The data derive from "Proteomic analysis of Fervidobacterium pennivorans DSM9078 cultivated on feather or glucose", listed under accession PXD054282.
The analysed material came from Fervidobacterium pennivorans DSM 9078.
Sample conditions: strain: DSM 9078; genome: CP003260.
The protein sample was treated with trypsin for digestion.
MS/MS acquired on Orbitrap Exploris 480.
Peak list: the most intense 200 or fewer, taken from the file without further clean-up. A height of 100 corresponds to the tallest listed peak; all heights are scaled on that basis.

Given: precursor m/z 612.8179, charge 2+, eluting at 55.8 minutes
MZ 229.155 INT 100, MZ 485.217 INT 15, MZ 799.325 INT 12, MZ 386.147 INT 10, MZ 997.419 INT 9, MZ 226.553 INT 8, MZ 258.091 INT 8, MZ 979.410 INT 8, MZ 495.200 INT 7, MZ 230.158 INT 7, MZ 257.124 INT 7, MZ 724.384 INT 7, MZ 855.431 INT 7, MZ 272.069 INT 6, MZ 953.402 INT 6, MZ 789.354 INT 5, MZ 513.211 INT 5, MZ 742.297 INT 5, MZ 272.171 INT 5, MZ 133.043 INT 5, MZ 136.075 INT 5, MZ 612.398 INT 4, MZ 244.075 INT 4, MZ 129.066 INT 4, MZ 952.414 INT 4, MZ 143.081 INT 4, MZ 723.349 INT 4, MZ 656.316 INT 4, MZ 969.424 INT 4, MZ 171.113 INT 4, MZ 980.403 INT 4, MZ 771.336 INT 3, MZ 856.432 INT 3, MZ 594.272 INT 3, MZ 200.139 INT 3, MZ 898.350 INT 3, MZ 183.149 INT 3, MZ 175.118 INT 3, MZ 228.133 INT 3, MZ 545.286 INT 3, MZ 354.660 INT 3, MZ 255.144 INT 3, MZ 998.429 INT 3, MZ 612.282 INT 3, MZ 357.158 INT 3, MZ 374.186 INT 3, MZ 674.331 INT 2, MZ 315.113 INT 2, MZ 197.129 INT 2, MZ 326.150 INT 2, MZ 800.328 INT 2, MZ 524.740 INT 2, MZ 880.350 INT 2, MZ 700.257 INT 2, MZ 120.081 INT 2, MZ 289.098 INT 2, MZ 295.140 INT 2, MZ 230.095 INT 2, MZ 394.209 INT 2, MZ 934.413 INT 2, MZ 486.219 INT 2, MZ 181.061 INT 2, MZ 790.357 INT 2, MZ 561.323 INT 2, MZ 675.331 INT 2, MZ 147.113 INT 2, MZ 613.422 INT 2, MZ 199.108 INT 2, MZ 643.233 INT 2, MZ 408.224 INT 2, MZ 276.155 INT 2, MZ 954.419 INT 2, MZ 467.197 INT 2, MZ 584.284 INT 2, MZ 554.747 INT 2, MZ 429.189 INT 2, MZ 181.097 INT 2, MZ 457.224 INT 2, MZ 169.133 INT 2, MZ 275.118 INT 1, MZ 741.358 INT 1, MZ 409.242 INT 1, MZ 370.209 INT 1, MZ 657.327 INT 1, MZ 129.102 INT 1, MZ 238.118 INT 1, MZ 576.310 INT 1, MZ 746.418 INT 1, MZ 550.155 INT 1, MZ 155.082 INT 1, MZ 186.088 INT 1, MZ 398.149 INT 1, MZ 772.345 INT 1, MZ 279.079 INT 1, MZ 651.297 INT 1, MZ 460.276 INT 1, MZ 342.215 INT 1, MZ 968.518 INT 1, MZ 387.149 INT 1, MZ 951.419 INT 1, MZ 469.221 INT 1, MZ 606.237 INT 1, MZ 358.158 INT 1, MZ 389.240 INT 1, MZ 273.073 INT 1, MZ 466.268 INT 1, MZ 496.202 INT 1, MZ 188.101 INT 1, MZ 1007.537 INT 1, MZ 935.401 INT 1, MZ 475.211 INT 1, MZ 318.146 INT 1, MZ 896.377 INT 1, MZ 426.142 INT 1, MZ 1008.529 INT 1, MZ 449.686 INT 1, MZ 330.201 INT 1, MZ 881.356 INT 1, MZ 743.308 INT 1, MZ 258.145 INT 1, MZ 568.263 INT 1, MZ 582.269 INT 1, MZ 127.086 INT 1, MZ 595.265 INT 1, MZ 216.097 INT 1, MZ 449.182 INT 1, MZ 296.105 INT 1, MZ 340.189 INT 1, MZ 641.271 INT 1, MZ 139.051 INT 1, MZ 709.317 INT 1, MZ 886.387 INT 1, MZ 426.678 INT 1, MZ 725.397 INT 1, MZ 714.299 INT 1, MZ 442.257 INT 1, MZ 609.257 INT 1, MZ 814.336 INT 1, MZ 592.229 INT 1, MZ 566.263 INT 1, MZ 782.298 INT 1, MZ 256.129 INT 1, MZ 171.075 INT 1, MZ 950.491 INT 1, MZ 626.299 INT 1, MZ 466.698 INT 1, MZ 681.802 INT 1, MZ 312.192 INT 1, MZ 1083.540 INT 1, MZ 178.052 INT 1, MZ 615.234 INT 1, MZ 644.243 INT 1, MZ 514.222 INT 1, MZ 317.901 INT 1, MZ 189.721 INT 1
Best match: AANLMYTAIEK (highly likely, 90%)
PTMs: none
Molecular formula: C54H89N13O17S
Matched intensity: 10%
Bond coverage: 9 of 10
Peak annotations: y1-H2O 129.102 | imm Y 136.075 | b2 143.081 | y1 147.113 | b3 257.124 | y2-H2O 258.145 | y2 276.155 | a4 342.215 | b4 370.209 | y3 389.240 | y4 460.276 | y5 561.323 | y6 724.384 | y7 855.431 | y7 isotope 856.432 | y8-H2O 950.491 | y8 968.518